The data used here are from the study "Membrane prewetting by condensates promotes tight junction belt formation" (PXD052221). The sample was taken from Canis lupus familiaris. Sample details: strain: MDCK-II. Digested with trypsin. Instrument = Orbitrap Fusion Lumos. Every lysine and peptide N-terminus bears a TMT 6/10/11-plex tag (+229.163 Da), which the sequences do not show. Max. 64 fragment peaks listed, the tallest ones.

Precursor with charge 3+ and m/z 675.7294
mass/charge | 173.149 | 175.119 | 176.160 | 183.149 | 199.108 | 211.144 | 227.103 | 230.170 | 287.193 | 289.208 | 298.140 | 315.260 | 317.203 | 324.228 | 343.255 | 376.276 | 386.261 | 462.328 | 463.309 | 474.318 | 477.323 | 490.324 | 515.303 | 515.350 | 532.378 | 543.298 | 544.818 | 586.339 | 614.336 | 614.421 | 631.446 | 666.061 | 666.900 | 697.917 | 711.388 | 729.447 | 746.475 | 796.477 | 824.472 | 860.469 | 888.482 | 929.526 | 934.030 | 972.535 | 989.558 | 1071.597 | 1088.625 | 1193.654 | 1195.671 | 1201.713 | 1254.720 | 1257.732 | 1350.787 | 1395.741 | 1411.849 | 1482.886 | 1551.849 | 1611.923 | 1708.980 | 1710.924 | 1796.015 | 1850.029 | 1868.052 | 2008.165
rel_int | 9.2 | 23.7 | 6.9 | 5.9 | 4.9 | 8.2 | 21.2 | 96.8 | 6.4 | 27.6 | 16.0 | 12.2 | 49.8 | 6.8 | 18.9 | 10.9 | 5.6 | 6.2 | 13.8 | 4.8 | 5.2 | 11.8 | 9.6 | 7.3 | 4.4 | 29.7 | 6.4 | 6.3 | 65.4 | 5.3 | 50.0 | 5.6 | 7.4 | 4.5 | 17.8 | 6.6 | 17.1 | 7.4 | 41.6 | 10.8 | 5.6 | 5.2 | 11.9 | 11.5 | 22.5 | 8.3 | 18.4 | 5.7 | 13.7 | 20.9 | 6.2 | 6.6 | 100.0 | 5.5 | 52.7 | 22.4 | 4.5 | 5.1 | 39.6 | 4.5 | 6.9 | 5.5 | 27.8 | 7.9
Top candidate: SPEAPLLVNEDVKR (secure)
Calculated monoisotopic mass: 2024.1672 Da
Precursor error: -0.4 ppm
Matched intensity: 68%
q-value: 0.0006
Protein's organism: Canis lupus
Order not shown by the fragments: N9-E10
Peak identities: 175.119 (y1+); 532.378 (y2+); 631.446 (y3+); 746.475 (y4+); 989.558 (y6+); 1088.625 (y7+); 544.818 (y7++); 1201.713 (y8+); 1411.849 (y10+); 1482.886 (y11+); 1611.923 (y12+); 1708.980 (y13+); 317.203 (b1+); 543.298 (b3+); 614.336 (b4+); 711.388 (b5+); 824.472 (b6+); 515.350 (y2-NH3+); 614.421 (y3-NH3+); 729.447 (y4-NH3+); 972.535 (y6-NH3+); 1071.597 (y7-NH3+); 697.917 (y10-NH3++); 289.208 (a1+); 386.261 (a2+); 515.303 (a3+); 586.339 (a4+); 796.477 (a6+); 183.149 (PL-CO internal); 199.108 (PE-CO internal); 211.144 (PL internal); 227.103 (PE internal); 298.140 (PEA internal); 324.228 (PLL internal); 230.170 (intact tag)